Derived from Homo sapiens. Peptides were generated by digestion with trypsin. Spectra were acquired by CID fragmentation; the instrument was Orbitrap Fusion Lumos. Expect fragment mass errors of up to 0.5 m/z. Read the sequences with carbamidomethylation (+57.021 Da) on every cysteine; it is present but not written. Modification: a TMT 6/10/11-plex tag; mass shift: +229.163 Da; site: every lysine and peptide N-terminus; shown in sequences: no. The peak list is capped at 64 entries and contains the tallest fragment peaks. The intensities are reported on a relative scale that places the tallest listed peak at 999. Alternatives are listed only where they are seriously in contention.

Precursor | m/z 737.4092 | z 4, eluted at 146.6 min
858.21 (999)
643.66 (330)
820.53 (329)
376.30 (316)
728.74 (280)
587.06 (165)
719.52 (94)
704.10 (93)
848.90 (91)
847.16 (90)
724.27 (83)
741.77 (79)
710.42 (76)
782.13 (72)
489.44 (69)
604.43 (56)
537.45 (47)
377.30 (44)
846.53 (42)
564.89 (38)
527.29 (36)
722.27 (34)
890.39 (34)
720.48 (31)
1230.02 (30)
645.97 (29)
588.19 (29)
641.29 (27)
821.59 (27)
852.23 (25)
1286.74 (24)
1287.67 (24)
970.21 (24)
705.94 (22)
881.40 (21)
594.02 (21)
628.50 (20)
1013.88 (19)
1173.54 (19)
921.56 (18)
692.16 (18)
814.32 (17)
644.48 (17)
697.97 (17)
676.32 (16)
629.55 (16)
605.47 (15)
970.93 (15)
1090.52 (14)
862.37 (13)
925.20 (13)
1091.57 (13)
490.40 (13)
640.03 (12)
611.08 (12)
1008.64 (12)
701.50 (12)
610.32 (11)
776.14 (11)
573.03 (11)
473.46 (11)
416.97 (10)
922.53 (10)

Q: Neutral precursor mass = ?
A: Take the m/z, subtract 1.00728, multiply what remains by 4, and you get 2945.608 Da.

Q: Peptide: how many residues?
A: Number of residues: 22.

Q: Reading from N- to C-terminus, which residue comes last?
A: It is lysine (K).

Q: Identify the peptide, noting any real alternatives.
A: SHHLQLQVIPVPISCSTTDDIK [confident, 99%]

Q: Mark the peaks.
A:
376.30,y1
377.30,y1 isotope
489.44,y2
490.40,y2 isotope
537.45,b7 2+
587.06,b8 2+
604.43,y3
605.47,y3 isotope
643.66,b9 2+
704.10,b17-H2O 3+ or b17-NH3 3+
719.52,y4
720.48,y4 isotope
724.27,y11-H2O 2+
741.77,b11 2+
820.53,y5
821.59,y5 isotope
846.53,b13 2+
858.21,b21 3+
970.21,b15 2+